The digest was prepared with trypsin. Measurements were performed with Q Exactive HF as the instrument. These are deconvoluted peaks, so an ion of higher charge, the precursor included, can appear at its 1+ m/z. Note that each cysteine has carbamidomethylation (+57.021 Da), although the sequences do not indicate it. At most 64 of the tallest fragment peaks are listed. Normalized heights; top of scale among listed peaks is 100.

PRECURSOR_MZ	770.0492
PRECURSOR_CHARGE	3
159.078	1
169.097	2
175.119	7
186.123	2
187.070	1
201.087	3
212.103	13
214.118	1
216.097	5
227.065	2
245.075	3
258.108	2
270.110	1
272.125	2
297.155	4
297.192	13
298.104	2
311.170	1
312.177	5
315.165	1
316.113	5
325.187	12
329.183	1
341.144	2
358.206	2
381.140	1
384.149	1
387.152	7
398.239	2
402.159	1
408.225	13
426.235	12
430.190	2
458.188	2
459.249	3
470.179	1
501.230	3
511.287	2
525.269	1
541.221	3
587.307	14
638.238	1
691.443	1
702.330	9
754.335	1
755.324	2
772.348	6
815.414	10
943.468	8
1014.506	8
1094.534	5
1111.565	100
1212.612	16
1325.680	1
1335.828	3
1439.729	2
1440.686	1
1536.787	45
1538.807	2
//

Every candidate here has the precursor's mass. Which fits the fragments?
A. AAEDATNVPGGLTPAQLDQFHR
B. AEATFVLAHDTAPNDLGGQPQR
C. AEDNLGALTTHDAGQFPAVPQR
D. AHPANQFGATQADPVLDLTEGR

Best fit: A
Series b and y, matched ions: 17 for A, 3 for B, 3 for C and 1 for D.

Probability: 0.99
Ion assignments: {"internal DA-CO": 159.078, "internal PA": 169.097, "y1": 175.119, "internal NV-CO": 186.123, "internal DA": 187.070, "internal AE": 201.087, "internal PGG": 212.103, "internal NV": 214.118, "internal TN": 216.097, "internal ED-H2O": 227.065, "internal ED": 245.075, "b3": 272.125, "internal PAQ": 297.155, "internal AED-H2O": 298.104, "internal NVP": 311.170, "y2": 312.177, "internal TNV": 315.165, "internal AED": 316.113, "internal PGGL": 325.187, "internal GGLT": 329.183, "b4": 387.152, "internal DATN": 402.159, "internal PGGLT": 426.235, "a5": 430.190, "b5": 458.188, "y3": 459.249, "internal PAQLD": 525.269, "b6-H2O": 541.221, "y4": 587.307, "y5": 702.330, "b8-H2O": 754.335, "b8-NH3": 755.324, "b8": 772.348, "y6": 815.414, "y7": 943.468, "y8": 1014.506, "y9-NH3": 1094.534, "y9": 1111.565, "y10": 1212.612, "y11": 1325.680, "y13": 1439.729, "y14": 1536.787}